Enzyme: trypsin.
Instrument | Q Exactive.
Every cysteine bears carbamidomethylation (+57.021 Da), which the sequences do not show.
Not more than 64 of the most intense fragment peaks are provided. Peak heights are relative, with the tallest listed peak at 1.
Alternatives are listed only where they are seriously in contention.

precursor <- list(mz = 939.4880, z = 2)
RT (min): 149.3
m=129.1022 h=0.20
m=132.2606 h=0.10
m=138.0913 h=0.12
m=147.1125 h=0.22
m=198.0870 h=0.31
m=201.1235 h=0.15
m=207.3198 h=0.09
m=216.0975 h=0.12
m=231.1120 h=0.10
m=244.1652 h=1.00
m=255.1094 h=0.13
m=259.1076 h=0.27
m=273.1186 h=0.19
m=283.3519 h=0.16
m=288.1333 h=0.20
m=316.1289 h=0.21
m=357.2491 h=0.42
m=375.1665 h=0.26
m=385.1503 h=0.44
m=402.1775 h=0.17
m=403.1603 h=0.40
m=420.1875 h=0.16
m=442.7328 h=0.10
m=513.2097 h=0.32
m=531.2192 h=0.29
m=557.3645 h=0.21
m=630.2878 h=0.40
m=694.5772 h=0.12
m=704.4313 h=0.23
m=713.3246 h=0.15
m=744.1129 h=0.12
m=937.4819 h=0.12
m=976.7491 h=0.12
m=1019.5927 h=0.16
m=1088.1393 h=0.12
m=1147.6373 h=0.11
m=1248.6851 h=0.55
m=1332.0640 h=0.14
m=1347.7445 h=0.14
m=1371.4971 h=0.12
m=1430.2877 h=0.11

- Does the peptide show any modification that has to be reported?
  Yes, it has cyclisation to pyroglutamate on the N-terminus.

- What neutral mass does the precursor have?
  M = (m/z − 1.00728) × 2 = 1876.961 Da.

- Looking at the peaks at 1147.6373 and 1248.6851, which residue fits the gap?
  A residue mass of 101.0477, that of threonine (T), matches the observed gap of 101.0478.

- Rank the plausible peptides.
  (pyro)-QFGSQVTENSIFSILPK (0.99)

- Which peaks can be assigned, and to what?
  244.1652: y2 | 1248.6851: y11 | 385.1503: b4-H2O | 357.2491: y3 | 403.1603: b4 | 630.2878: b6 | 513.2097: b5-H2O | 198.0870: internal-SQ-H2O | 531.2192: b5 | 259.1076: b2 | 375.1665: a4 | 704.4313: y6 | 147.1125: y1 | 557.3645: y5 | 316.1289: b3 | 129.1022: y1-H2O | 288.1333: a3 | 273.1186: internal-GSQ | 420.1875: internal-FGSQ | 201.1235: internal-VT | 713.3246: b7-H2O | 1347.7445: y12 | 255.1094: internal-GSQ-H2O | 216.0975: internal-SQ | 1147.6373: y10 | 231.1120: a2

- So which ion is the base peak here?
  mz=244.1652; ion=y2; description=the last 2 residues (PK), charge 1+